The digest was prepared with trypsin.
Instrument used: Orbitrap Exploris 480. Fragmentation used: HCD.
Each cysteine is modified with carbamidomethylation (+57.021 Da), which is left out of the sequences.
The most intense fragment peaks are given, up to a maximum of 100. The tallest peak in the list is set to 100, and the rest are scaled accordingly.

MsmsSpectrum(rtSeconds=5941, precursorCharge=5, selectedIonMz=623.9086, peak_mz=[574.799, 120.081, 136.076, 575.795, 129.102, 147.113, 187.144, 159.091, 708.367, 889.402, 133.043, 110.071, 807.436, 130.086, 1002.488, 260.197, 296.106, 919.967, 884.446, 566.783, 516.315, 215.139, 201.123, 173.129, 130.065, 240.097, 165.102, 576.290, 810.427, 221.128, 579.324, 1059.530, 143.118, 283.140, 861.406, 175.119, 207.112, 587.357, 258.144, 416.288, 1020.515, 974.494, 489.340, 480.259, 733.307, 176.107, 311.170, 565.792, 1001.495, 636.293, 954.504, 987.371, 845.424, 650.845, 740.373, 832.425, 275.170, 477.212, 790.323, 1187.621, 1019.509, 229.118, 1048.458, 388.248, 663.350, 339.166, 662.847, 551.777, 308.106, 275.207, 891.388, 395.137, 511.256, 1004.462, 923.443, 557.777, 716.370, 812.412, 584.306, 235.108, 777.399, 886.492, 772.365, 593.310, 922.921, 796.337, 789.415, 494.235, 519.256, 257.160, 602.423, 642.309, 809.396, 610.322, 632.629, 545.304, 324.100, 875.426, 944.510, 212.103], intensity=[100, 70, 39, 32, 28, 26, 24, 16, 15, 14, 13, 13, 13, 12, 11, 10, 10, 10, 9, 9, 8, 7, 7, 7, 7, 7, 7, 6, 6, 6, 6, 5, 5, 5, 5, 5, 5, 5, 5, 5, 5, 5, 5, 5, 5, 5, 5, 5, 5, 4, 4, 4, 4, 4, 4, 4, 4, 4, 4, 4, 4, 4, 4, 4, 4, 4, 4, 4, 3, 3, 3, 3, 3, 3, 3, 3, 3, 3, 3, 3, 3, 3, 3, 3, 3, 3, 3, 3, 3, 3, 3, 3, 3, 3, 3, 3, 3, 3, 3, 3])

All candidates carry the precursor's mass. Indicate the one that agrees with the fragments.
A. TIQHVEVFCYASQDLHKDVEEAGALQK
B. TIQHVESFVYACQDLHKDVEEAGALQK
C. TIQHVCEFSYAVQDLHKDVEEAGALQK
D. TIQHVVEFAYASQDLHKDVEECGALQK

TIQHVEVFCYASQDLHKDVEEAGALQK, listed as A. Looking at matched b and y ions, we get 19 for A, 14 for B, 13 for C and 9 for D.

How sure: 0.99
Peak annotations: 147.11 (y1) | 275.17 (y2) | 516.32 (y5) | 587.36 (y6) | 845.42 (y8) | 944.51 (y9) | 1059.53 (y10) | 1187.62 (y11) | 662.85 (y12++) | 884.45 (y16++) | 919.97 (y17++) | 1001.50 (y18++) | 215.14 (b2) | 480.26 (b4) | 579.32 (b5) | 708.37 (b6) | 807.44 (b7) | 954.50 (b8) | 557.78 (b9++) | 129.10 (y1-H2O) | 130.09 (y1-NH3) | 257.16 (y2-H2O) | 258.14 (y2-NH3) | 832.43 (y15-NH3++) | 789.42 (b7-H2O) | 187.14 (a2) | 395.14 (internal CYA) | 494.24 (internal QHVE) | 110.07 (imm. H) | 120.08 (imm. F) | 133.04 (imm. C(cam)) | 136.08 (imm. Y) | 663.35 (y12++ 13C)